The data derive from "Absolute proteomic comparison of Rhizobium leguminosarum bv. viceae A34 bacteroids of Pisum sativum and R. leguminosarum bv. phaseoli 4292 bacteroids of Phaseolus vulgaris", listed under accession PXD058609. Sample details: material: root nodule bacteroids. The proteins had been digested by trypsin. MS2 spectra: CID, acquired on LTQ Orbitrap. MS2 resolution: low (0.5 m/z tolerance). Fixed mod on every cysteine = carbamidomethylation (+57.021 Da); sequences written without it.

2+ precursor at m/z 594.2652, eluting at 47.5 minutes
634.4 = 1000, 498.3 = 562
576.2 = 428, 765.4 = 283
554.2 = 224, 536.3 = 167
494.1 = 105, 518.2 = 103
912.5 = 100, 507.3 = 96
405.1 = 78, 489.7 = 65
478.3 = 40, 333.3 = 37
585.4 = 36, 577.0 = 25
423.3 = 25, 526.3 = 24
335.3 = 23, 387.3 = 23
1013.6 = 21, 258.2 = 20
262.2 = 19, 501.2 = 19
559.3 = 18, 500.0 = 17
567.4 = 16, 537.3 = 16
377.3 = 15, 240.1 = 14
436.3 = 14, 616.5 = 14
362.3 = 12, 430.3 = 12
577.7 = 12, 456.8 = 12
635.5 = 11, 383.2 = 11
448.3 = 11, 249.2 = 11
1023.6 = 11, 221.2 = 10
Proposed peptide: SSTFMPTTCR 0.99
Chemical formula: C48H78N14O17S2
Calculated monoisotopic mass: 1186.5111 Da
Error: +4.0 ppm
Intensity explained: 69%
Bond coverage: 6 of 9
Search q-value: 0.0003
Stretches of unproven order: P6-T7, C9-R10
Annotation:
634.4 = 1000 y5+, 498.3 = 562 y8-H2O++
576.2 = 428 ?, 765.4 = 283 y6+
554.2 = 224 b5+, 536.3 = 167 b5-H2O+
494.1 = 105 ?, 518.2 = 103 ?
912.5 = 100 y7+, 507.3 = 96 y8++
405.1 = 78 ?, 489.7 = 65 ?
478.3 = 40 ?, 333.3 = 37 ?
585.4 = 36 p-H2O++, 577.0 = 25 ?
423.3 = 25 b4+, 526.3 = 24 a5+
335.3 = 23 y2+, 387.3 = 23 ?
1013.6 = 21 ?, 258.2 = 20 b3-H2O+
262.2 = 19 ?, 501.2 = 19 ?
559.3 = 18 ?, 500.0 = 17 ?
567.4 = 16 ?, 537.3 = 16 ?
377.3 = 15 ?, 240.1 = 14 ?
436.3 = 14 y3+, 616.5 = 14 ?
362.3 = 12 ?, 430.3 = 12 ?
577.7 = 12 ?, 456.8 = 12 ?
635.5 = 11 y5+ isotope, 383.2 = 11 ?
448.3 = 11 ?, 249.2 = 11 ?
1023.6 = 11 ?, 221.2 = 10 ?